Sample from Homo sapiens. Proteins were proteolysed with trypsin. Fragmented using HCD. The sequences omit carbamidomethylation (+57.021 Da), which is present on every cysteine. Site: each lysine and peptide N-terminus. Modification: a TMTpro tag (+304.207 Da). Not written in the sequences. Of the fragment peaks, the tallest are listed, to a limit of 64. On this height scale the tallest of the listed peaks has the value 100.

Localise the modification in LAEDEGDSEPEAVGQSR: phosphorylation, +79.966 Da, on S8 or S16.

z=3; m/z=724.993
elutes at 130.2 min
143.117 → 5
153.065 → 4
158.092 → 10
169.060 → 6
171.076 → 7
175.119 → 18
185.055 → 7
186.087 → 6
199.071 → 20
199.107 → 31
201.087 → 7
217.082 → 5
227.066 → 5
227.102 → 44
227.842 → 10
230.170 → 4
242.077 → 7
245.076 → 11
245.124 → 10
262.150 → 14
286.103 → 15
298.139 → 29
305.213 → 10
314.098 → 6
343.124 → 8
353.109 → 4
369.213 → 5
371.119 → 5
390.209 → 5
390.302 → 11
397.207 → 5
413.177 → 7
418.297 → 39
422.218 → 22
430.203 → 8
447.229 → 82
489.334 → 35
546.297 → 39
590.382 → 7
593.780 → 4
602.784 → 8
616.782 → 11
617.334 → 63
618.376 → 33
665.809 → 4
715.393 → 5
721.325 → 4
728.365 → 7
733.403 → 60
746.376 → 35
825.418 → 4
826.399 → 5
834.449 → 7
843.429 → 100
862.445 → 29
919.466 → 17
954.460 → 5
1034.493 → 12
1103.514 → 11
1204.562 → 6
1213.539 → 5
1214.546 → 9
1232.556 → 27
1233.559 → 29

S8 carries the modification: LAEDEGDS[Phospho]EPEAVGQSR. For y4+ at 447.229, y6+ at 617.334 and y8+ at 843.429, S8 gives a match and placement on S16 gives none.

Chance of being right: 99%
Peak identities: y1-NH3+ = 158.092 | y1+ = 175.119 | int(GQ) = 186.087 | int(EP-CO) = 199.107 | int(AE) = 201.087 | int(ED-CO) = 217.082 | int(ED-H2O) = 227.066 | int(EP) = 227.102 | int(ED) = 245.076 | y2-NH3+ = 245.124 | y2+ = 262.150 | int(PEA) = 298.139 | tag ion = 305.213 | y3+ = 390.209 | a1+ = 390.302 | int(PEAV) = 397.207 | b1+ = 418.297 | y8++ = 422.218 | y4-NH3+ = 430.203 | y4+ = 447.229 | b2+ = 489.334 | y5+ = 546.297 | a3+ = 590.382 | y6+ = 617.334 | b3+ = 618.376 | b4-H2O+ = 715.393 | y7-H2O+ = 728.365 | b4+ = 733.403 | y7+ = 746.376 | y8-H2O+ = 825.418 | y8-NH3+ = 826.399 | a5+ = 834.449 | y8+ = 843.429 | b5+ = 862.445 | b6+ = 919.466 | y9-H2O+ = 954.460 | b7+ = 1034.493 | b8-H3PO4+ = 1103.514 | y12-H3PO4+ = 1213.539 | b9-H3PO4+ = 1232.556 | b9-H3PO4+ 13C = 1233.559